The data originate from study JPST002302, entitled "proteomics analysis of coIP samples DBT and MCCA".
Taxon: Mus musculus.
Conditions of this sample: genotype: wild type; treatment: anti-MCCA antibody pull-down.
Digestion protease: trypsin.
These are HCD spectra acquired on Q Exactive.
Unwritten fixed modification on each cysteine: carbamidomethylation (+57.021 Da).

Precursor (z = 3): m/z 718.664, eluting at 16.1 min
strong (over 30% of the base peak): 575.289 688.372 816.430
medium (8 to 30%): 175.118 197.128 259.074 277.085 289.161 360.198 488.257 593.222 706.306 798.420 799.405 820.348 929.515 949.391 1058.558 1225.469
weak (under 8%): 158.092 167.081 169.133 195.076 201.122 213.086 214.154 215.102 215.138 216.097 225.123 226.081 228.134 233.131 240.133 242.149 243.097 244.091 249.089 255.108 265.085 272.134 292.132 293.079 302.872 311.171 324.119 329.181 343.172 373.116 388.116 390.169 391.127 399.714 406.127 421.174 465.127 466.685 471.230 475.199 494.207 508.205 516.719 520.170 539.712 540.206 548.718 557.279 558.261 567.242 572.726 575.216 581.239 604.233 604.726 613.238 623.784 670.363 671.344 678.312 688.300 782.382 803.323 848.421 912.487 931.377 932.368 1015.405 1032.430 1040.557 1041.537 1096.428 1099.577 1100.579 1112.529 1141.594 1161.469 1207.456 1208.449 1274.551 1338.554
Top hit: KM(+31.99)EGDLNEM(+15.99)EIQLSQANR [0.90]
PTMs: dioxidation on M2 and oxidation on M9 | Elemental formula: C85H144N26O35S2 | Matched intensity: 89% | Bonds covered: 15 of 17 | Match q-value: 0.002 | Residues the ladder does not order: K1-M2, G4-D5
Identified fragments:
816.430: y7
575.289: y5
688.372: y6
929.515: y8
1225.469: b10
799.405: y7-NH3
706.306: b6
277.085: EM(+15.99) internal
949.391: b8
820.348: b7
488.257: y4
360.198: y3
593.222: b5
1058.558: y9
175.118: y1
259.074: EM(+15.99)-H2O internal
289.161: y2
798.420: y7-H2O
803.323: b7-NH3
242.149: IQ internal
475.199: b8^2
1096.428: b9
388.116: EM(+15.99)E-H2O internal
292.132: b2
613.238: b10^2
558.261: y5-NH3
1161.469: b10-CH4SO
272.134: y2-NH3
399.714: y7-H2O^2
465.127: M(+31.99)EGD internal
932.368: b8-NH3
1338.554: b11
391.127: NEM(+15.99) internal
421.174: b3
1041.537: y9-NH3
471.230: y4-NH3
216.097: SQ internal
540.206: b9-NH3^2
678.312: a6
1208.449: b10-NH3
575.216: b5-H2O
548.718: b9^2
604.726: b10-NH3^2
1032.430: b9-CH4SO
671.344: y6-NH3
931.377: b8-H2O
343.172: y3-NH3
244.091: NE internal
520.170: NEM(+15.99)E internal
688.300: b6-H2O
1141.594: y10-CH4SO
406.127: EM(+15.99)E internal
1274.551: b11-CH4SO
466.685: b8-NH3^2
390.169: M(+15.99)EI internal
293.079: M(+31.99)E internal
158.092: y1-NH3
1207.456: b10-H2O
557.279: y5-H2O
201.122: LS internal
329.181: QLS internal
249.089: EM(+15.99)-CO internal
912.487: y8-NH3
226.081: NE-H2O internal
604.233: b10-H2O^2
670.363: y6-H2O
539.712: b9-H2O^2
214.154: IQ-CO internal
311.171: QLS-H2O internal
373.116: NEM(+15.99)-H2O internal
265.085: M(+31.99)E-CO internal
228.134: LN internal